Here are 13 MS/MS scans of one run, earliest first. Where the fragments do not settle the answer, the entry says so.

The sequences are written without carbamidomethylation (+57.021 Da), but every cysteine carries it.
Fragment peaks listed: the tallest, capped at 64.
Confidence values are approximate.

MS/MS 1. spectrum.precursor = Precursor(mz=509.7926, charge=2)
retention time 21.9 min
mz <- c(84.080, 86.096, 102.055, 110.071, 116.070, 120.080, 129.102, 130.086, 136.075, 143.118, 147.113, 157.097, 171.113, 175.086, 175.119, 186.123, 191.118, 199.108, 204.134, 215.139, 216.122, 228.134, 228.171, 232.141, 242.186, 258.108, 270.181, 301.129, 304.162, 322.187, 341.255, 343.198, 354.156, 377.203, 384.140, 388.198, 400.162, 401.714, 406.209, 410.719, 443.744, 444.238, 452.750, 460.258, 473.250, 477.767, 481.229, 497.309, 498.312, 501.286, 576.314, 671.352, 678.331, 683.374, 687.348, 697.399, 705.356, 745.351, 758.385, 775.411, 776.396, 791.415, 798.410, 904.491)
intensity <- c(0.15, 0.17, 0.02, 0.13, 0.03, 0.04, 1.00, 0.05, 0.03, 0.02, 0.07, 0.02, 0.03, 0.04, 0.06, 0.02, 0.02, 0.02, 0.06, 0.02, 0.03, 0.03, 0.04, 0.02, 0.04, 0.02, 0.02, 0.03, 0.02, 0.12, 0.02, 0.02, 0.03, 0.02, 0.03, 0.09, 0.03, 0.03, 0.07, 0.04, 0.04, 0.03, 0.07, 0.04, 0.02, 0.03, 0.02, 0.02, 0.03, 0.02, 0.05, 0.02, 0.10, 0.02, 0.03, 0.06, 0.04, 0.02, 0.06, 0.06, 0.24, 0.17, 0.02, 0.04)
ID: VKITAEE(+14.02)SK
Certainty: 85%
Peak assignments: Imm-K-NH3 at 84.08 | Imm-L/I at 86.10 | Imm-E at 102.06 | y1-H2O at 129.10 | y1-NH3 at 130.09 | y1 at 147.11 | b2 at 228.17 | b3 at 341.26 | y3 at 377.20 | y8^2+ at 460.26 | y6 at 678.33 | y7 at 791.42

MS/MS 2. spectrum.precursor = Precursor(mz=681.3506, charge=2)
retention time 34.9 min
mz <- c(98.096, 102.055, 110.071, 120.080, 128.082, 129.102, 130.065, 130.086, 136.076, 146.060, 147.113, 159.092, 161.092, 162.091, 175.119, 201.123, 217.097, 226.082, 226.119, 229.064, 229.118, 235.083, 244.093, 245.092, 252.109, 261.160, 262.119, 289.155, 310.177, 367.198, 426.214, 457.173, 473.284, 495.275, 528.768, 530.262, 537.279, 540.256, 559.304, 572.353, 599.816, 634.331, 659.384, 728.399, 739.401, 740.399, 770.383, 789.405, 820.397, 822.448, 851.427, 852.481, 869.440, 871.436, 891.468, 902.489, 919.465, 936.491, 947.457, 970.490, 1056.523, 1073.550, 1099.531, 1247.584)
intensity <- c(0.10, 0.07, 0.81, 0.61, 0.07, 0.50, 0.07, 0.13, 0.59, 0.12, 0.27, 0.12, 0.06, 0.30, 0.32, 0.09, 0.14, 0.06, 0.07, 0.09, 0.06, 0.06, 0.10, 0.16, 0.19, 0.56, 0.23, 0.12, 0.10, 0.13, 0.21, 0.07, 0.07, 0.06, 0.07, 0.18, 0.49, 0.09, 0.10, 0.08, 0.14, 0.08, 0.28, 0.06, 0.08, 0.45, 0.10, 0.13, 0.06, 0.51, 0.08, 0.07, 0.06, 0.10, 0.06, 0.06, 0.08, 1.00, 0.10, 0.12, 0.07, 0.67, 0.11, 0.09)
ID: (+26.02)-VYHNYSVNALR
Certainty: 80%
Peak assignments: a1 at 98.10 | Imm-H at 110.07 | Imm-Y at 136.08 | y1 at 175.12 | internal HN at 252.11 | a2 at 261.16 | b2 at 289.16 | b3 at 426.21 | y4 at 473.28 | y9-NH3^2+ at 528.77 | y9^2+ at 537.28 | b4 at 540.26 | y5 at 572.35 | y6 at 659.38 | y7 at 822.45 | y8-NH3 at 919.47 | y8 at 936.49 | y9-NH3 at 1056.52 | y9 at 1073.55

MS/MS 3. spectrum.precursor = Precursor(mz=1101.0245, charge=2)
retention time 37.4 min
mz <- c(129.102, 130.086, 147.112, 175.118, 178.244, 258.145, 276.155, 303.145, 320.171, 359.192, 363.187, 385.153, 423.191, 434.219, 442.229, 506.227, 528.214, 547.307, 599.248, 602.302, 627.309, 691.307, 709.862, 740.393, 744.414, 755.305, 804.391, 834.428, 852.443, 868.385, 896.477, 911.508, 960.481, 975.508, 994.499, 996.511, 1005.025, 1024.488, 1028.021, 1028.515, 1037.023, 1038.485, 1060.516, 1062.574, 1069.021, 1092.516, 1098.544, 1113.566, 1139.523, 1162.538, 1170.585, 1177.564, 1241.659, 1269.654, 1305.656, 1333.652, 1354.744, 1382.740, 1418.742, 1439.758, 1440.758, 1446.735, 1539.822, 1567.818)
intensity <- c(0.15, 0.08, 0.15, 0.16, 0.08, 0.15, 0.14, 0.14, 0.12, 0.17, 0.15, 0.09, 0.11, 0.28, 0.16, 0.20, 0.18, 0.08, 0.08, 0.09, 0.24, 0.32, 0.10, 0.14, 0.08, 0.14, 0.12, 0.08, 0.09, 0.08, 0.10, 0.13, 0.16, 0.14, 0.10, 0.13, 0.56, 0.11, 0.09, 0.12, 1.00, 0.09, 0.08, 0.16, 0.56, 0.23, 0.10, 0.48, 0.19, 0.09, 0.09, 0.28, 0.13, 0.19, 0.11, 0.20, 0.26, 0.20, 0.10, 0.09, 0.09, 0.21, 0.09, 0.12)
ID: YRNPAM(+15.99)ILSDGVIGQM(+31.99)MEK
Certainty: 60%
Next best: YRNPAM(+15.99)ILSDGVIGQMM(+31.99)EK [25%]
These differ only in where the modification sits.
Peak assignments for the leading candidate: y1-H2O at 129.10 | y1-NH3 at 130.09 | y1 at 147.11 | y2-H2O at 258.15 | y2 at 276.16 | b2-NH3 at 303.15 | b2 at 320.17 | b3 at 434.22 | b5 at 602.30 | y6 at 755.31 | y7 at 868.39 | b8-CH4SO at 911.51 | b8 at 975.51 | y9 at 1024.49 | p-CH4SO^2+ at 1069.02 | p-NH3^2+ at 1092.52 | b10-CH4SO at 1113.57 | b11-CH4SO at 1170.59 | b10 at 1177.56 | b12-CH4SO at 1269.65 | a12 at 1305.66 | b12 at 1333.65 | b13-CH4SO at 1382.74 | a13 at 1418.74 | b14-CH4SO at 1439.76 | b14-CH4SO isotope at 1440.76 | b13 at 1446.74 | b15-CH4SO at 1567.82

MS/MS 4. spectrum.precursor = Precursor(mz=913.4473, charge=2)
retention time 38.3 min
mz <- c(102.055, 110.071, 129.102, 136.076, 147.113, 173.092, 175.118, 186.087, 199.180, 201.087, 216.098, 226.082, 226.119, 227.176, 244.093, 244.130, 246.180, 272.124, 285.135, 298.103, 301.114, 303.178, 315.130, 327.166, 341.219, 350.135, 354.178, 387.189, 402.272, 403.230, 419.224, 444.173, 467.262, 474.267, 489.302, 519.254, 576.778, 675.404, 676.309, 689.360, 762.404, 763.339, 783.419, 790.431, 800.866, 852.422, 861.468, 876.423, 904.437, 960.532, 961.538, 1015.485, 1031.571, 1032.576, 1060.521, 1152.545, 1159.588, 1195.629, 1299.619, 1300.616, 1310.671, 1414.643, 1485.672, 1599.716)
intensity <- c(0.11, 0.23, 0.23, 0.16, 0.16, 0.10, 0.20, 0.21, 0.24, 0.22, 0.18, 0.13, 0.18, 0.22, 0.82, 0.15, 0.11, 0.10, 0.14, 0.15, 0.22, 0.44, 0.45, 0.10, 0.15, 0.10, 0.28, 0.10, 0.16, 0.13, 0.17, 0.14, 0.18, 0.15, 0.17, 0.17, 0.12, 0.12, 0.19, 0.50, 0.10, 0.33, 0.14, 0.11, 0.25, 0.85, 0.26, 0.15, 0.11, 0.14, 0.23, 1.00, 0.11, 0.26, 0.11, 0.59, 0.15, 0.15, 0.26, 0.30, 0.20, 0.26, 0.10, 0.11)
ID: LLNADFHYYGVSE(+14.02)QR
Certainty: 45%
Peak assignments: Imm-H at 110.07 | Imm-Y at 136.08 | y1 at 175.12 | a2 at 199.18 | internal GVS-H2O at 226.12 | b2 at 227.18 | internal GVS at 244.13 | internal NAD at 301.11 | y2 at 303.18 | b3 at 341.22 | internal GVSE(+14.02) at 387.19 | y9^2+ at 576.78 | y6 at 689.36 | y7 at 852.42 | p-H2O^2+ at 904.44 | y8 at 1015.49 | y9 at 1152.55 | y10 at 1299.62 | y10 isotope at 1300.62 | y11 at 1414.64 | y12 at 1485.67 | y13 at 1599.72

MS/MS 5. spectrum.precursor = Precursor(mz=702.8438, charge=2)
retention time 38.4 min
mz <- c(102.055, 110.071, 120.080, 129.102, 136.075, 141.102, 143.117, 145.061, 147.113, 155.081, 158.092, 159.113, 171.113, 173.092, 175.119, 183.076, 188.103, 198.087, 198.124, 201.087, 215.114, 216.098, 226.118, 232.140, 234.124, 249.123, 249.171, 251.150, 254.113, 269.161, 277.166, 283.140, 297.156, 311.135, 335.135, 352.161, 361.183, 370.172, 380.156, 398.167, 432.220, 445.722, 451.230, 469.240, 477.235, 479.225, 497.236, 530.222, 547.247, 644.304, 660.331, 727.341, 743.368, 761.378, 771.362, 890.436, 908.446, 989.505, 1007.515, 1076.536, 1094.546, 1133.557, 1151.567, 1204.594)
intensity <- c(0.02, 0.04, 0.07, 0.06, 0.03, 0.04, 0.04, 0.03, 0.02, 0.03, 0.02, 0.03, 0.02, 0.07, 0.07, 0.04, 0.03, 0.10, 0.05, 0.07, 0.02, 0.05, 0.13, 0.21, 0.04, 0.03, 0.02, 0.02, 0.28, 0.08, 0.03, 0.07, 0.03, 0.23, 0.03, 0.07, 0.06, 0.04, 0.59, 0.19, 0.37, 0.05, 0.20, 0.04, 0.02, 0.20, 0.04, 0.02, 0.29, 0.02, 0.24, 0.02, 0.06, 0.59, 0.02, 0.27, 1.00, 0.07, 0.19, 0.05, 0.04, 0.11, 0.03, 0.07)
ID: (-18.01)-EAAGSVFTLDAEGR
Certainty: 70%
Peak assignments: Imm-E at 102.06 | Imm-F at 120.08 | internal GS at 145.06 | a2 at 155.08 | y1-NH3 at 158.09 | internal AE-CO at 173.09 | y1 at 175.12 | b2 at 183.08 | internal AGS-H2O at 198.09 | internal AE at 201.09 | y2-NH3 at 215.11 | internal AGS at 216.10 | a3 at 226.12 | y2 at 232.14 | internal FT at 249.12 | b3 at 254.11 | a4 at 283.14 | b4 at 311.14 | y3 at 361.18 | a5 at 370.17 | b5-H2O at 380.16 | b5 at 398.17 | y4 at 432.22 | y8-H2O^2+ at 445.72 | a6 at 469.24 | internal FTLD at 477.24 | b6-H2O at 479.23 | b6 at 497.24 | y5-NH3 at 530.22 | y5 at 547.25 | b7 at 644.30 | y6 at 660.33 | b8-H2O at 727.34 | y7-H2O at 743.37 | y7 at 761.38 | y8-H2O at 890.44 | y8 at 908.45 | y9-H2O at 989.51 | y9 at 1007.52 | y10-H2O at 1076.54 | y10 at 1094.55 | y11-H2O at 1133.56 | y11 at 1151.57 | y12-H2O at 1204.59

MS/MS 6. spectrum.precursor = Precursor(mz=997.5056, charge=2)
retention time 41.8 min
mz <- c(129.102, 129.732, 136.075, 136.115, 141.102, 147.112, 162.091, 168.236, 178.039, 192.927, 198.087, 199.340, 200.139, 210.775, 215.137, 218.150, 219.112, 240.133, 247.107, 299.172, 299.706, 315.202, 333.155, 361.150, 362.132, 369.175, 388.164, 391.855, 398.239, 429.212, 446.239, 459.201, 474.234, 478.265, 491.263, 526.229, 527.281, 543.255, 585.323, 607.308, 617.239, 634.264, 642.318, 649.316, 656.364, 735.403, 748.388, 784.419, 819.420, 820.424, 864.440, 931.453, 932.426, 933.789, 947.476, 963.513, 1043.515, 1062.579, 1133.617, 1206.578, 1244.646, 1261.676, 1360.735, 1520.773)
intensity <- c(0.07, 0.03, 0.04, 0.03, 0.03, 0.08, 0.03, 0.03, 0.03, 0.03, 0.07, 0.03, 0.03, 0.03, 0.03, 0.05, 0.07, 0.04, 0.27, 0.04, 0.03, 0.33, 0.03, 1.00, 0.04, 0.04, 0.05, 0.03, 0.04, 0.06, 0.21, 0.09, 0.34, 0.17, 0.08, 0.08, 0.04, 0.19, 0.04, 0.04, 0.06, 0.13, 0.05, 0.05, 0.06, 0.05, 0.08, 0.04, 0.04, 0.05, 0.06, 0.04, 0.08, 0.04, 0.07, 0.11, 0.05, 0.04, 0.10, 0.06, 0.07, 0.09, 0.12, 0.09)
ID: (+26.02)-YGNLCVQAVVEKEYPAK
Certainty: 90%
Peak assignments: y1-H2O at 129.10 | Imm-Y at 136.08 | y1 at 147.11 | a1 at 162.09 | y2-H2O at 200.14 | y2 at 218.15 | a2 at 219.11 | b2 at 247.11 | internal VQA at 299.17 | y3 at 315.20 | a3 at 333.16 | b3 at 361.15 | internal NLC at 388.16 | internal VQAV at 398.24 | a4 at 446.24 | internal CVQA at 459.20 | b4 at 474.23 | y4 at 478.27 | y5 at 607.31 | b5-NH3 at 617.24 | b5 at 634.26 | y6 at 735.40 | y7 at 864.44 | b8 at 932.43 | y8 at 963.51 | y9 at 1062.58 | y10 at 1133.62 | y11-NH3 at 1244.65 | y11 at 1261.68 | y12 at 1360.74 | y13 at 1520.77

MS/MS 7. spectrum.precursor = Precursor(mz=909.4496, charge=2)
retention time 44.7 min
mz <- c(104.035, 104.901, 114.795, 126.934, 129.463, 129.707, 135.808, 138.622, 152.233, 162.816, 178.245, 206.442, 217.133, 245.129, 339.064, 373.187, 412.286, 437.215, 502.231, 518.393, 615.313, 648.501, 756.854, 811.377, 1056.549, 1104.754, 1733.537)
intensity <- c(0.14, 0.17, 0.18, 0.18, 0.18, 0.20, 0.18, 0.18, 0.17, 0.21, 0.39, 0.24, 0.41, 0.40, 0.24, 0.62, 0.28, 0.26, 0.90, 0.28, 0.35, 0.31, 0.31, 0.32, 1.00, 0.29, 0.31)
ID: (+26.02)-FAQELM(+15.99)PVDASGHFVK
Certainty: 40%
Peak assignments: a2 at 217.13 | b2 at 245.13 | b3 at 373.19 | b4 at 502.23 | b5 at 615.31 | y10 at 1056.55

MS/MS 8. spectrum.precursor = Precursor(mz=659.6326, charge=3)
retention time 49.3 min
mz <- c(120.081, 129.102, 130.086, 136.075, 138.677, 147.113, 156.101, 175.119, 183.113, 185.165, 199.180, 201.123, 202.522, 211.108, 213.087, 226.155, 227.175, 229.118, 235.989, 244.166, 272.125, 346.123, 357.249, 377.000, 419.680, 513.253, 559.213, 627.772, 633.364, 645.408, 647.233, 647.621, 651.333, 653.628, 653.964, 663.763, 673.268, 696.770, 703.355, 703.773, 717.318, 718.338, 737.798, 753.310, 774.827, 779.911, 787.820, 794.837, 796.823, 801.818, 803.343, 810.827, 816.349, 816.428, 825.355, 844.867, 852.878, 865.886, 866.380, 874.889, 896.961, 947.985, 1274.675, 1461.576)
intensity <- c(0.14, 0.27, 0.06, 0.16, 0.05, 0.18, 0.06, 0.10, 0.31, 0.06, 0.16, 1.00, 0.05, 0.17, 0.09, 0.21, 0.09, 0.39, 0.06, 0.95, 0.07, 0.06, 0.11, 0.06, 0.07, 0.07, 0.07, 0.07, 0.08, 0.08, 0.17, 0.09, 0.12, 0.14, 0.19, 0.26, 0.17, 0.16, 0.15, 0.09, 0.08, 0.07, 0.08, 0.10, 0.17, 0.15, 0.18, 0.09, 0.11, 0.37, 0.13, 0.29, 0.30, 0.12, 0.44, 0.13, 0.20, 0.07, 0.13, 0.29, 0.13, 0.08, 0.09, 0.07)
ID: EVVTDEFGTAAADFELPK + a calcium ion in place of two protons (+37.947 Da) (site open)
Certainty: 40%
Peak assignments: Imm-F at 120.08 | y1-H2O at 129.10 | y1-NH3 at 130.09 | y1 at 147.11 | a2 at 201.12 | b2-H2O at 211.11 | y2-H2O at 226.16 | b2 at 229.12 | y2 at 244.17 | y3 at 357.25 | y5 at 633.36 | p-H2O^3+ at 653.63 | p-H2O^3+ isotope at 653.96 | y13^2+ at 717.32 | y14^2+ at 774.83 | y15-H2O^2+ at 816.35 | y15^2+ at 825.36 | y16-H2O^2+ at 865.89 | y16-NH3^2+ at 866.38 | y16^2+ at 874.89

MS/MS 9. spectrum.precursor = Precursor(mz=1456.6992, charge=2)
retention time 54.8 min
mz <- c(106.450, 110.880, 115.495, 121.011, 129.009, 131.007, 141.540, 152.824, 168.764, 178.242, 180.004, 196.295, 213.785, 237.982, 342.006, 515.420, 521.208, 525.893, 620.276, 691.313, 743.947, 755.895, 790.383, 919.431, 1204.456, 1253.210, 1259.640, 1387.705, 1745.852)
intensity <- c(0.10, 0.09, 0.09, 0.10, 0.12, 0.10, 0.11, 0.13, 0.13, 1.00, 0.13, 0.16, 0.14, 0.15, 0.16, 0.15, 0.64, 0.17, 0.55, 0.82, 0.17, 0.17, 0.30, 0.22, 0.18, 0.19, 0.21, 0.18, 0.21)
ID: (+42.01)-AEFMVAVEALGETAQPVVATQNEYM(+15.99)R
Certainty: 35%
Peak assignments: b4 at 521.21 | b5 at 620.28 | b6 at 691.31 | b7 at 790.38 | b8 at 919.43 | y11-CH4SO at 1259.64 | y12-CH4SO at 1387.71 | y16-CH4SO at 1745.85

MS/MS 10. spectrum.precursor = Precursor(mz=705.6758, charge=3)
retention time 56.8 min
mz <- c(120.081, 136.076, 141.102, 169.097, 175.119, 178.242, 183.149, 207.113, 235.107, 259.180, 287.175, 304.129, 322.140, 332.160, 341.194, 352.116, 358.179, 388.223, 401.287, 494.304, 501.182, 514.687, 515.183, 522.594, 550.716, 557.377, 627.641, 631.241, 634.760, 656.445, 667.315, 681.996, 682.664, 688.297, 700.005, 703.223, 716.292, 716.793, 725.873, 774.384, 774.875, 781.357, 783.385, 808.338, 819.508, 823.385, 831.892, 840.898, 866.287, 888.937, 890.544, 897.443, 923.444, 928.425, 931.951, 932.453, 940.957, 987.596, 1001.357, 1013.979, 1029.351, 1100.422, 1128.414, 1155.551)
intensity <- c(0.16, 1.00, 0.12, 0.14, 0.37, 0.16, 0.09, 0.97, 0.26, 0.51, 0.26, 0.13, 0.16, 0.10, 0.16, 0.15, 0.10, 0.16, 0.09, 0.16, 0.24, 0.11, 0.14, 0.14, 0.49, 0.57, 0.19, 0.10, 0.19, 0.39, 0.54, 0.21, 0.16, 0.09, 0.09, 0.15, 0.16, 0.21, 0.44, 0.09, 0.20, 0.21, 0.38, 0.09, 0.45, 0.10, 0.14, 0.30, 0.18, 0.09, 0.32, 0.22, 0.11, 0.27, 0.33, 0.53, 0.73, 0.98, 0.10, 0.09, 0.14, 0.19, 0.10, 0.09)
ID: AYSLDDYYVPAYVGVLIR and a calcium ion in place of two protons (+37.947 Da), position not fixed by the fragments
Certainty: 90%
Peak assignments: Imm-Y at 136.08 | internal PA-CO at 141.10 | internal PA at 169.10 | y1 at 175.12 | a2 at 207.11 | b2 at 235.11 | b3-H2O at 304.13 | b3 at 322.14 | internal PAY at 332.16 | y3 at 401.29 | y9^2+ at 494.30 | y5 at 557.38 | y16^3+ at 627.64 | y6 at 656.45 | y17^3+ at 682.00 | p-NH3^3+ at 700.01 | b6 at 703.22 | y13-H2O^2+ at 774.38 | y13-NH3^2+ at 774.88 | y13^2+ at 783.39 | y7 at 819.51 | y14-H2O^2+ at 831.89 | y14^2+ at 840.90 | b7 at 866.29 | y15-NH3^2+ at 888.94 | y8 at 890.54 | y15^2+ at 897.44 | y16-H2O^2+ at 931.95 | y16-NH3^2+ at 932.45 | y16^2+ at 940.96 | y9 at 987.60 | a8 at 1001.36 | y17-NH3^2+ at 1013.98 | b8 at 1029.35 | a9 at 1100.42 | b9 at 1128.41

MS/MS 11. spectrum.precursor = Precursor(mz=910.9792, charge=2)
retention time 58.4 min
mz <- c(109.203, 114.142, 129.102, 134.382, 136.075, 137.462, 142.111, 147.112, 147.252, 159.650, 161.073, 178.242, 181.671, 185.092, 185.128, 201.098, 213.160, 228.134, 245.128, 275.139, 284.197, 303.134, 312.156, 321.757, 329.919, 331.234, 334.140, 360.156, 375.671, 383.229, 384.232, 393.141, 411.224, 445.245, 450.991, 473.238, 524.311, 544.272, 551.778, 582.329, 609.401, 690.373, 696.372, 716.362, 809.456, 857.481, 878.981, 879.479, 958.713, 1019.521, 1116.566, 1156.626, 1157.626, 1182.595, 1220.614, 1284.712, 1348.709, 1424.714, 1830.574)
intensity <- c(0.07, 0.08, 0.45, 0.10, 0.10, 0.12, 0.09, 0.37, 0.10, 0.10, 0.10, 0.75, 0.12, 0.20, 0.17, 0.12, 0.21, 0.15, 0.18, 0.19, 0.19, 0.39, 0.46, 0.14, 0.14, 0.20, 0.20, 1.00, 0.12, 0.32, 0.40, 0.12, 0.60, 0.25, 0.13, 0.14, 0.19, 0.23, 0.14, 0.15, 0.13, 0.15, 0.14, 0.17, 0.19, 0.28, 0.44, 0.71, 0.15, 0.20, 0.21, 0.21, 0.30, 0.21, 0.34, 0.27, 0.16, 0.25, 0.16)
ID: (+26.02)-FEGIKDALDSIM(+15.99)QAIK
Certainty: 85%
Peak assignments: y1-H2O at 129.10 | y1 at 147.11 | a2 at 275.14 | b2 at 303.13 | y3 at 331.23 | b3 at 360.16 | a4 at 445.25 | b4 at 473.24 | b10^2+ at 551.78 | b6 at 716.36 | p-CH4SO^2+ at 878.98 | p-CH4SO^2+ isotope at 879.48 | y11-CH4SO at 1156.63 | y11 at 1220.61 | y12-CH4SO at 1284.71 | y12 at 1348.71

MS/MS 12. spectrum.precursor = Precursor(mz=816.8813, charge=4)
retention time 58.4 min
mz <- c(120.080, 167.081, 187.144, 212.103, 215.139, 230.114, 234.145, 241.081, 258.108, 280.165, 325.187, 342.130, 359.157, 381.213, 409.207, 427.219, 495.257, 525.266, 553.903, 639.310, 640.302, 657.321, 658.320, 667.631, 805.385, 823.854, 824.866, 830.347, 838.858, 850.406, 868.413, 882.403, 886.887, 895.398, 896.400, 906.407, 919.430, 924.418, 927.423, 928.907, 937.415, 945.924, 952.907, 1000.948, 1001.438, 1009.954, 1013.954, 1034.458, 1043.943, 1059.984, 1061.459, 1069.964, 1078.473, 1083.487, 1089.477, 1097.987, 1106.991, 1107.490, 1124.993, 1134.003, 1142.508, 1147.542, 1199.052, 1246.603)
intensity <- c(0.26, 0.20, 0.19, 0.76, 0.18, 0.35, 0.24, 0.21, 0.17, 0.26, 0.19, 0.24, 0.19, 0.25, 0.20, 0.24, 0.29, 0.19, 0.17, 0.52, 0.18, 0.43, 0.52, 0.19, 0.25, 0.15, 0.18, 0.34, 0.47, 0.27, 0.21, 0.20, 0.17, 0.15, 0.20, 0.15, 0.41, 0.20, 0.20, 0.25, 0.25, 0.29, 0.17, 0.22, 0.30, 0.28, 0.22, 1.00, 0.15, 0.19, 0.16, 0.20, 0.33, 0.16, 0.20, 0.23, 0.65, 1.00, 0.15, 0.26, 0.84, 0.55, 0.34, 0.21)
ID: QETIANPNIAGESSPELTQVIDNFYNFSK with a calcium ion in place of two protons (+37.947 Da); the site is not settled
Certainty: 90%
Peak assignments: Imm-F at 120.08 | internal TI-CO at 187.14 | internal NP at 212.10 | internal TI at 215.14 | a2 at 230.11 | y2 at 234.15 | b2-NH3 at 241.08 | b2 at 258.11 | internal PNI at 325.19 | b3-NH3 at 342.13 | b3 at 359.16 | y3 at 381.21 | y4 at 495.26 | b5-H2O at 525.27 | b6-H2O at 639.31 | b6-NH3 at 640.30 | b6 at 657.32 | y5 at 658.32 | y6 at 805.39 | b8-H2O at 850.41 | b8 at 868.41 | y7 at 919.43 | y17^2+ at 1013.95 | y8 at 1034.46 | y18-NH3^2+ at 1069.96 | y18^2+ at 1078.47 | y19-H2O^2+ at 1097.99 | y19^2+ at 1106.99 | y19^2+ isotope at 1107.49 | y20-NH3^2+ at 1134.00 | y20^2+ at 1142.51 | y9 at 1147.54 | y21^2+ at 1199.05 | y10 at 1246.60

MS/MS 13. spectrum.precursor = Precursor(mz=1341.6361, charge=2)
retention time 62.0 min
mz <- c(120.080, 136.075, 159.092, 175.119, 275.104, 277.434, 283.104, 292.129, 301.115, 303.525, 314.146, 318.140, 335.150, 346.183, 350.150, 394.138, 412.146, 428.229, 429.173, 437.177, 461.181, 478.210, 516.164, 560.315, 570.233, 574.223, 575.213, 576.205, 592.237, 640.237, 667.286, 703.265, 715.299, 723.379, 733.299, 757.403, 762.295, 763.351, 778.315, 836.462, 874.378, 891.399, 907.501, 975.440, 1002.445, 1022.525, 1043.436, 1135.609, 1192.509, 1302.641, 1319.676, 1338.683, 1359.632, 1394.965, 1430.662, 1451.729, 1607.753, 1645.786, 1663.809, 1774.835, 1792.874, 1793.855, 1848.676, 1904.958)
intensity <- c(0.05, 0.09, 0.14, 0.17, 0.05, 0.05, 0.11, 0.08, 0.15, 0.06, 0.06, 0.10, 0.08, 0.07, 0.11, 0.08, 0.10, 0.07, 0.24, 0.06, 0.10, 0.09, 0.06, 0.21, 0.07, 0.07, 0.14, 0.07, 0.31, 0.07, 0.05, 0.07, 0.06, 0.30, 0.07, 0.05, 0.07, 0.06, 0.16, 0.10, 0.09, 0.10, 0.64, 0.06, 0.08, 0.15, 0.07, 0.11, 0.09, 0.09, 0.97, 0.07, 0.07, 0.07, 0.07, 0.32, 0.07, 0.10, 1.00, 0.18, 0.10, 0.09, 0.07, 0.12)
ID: DGQQYWLQPDNW(+15.99)LDAIYSNALR
Certainty: 35%
Next best: DGQQYWLQPDNW(+15.99)IDAIYSNALR [35%]
These differ only by I and L, which have the same mass.
Peak assignments for the leading candidate: Imm-Y at 136.08 | Imm-W at 159.09 | y1 at 175.12 | b3-H2O at 283.10 | internal QY at 292.13 | b3 at 301.12 | internal GQQ at 314.15 | internal YW at 350.15 | b4-NH3 at 412.15 | internal WLQ at 428.23 | b4 at 429.17 | internal QYW at 478.21 | y5 at 560.32 | b5-H2O at 574.22 | b5-NH3 at 575.21 | b5 at 592.24 | y6 at 723.38 | b6 at 778.32 | y7 at 836.46 | b7-NH3 at 874.38 | b7 at 891.40 | y8 at 907.50 | y9 at 1022.53 | y10 at 1135.61 | y11-H2O at 1319.68 | y12 at 1451.73 | y14-H2O at 1645.79 | y14 at 1663.81 | y15-NH3 at 1774.84 | y16 at 1904.96

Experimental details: The origin of the sample is Prevotella intermedia ATCC 25611 = DSM 20706. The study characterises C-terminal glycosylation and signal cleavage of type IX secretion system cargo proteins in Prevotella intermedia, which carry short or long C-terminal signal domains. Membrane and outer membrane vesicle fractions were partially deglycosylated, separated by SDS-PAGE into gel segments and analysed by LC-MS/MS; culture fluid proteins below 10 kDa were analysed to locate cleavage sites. Sample conditions: strain: ATCC 25611; medium: brain-heart infusion and tryptic soy broth with hemin, vitamin K and cysteine; time: 24 h growth. The protein sample was treated with trypsin for digestion. Acquisition was done on Orbitrap Fusion Lumos.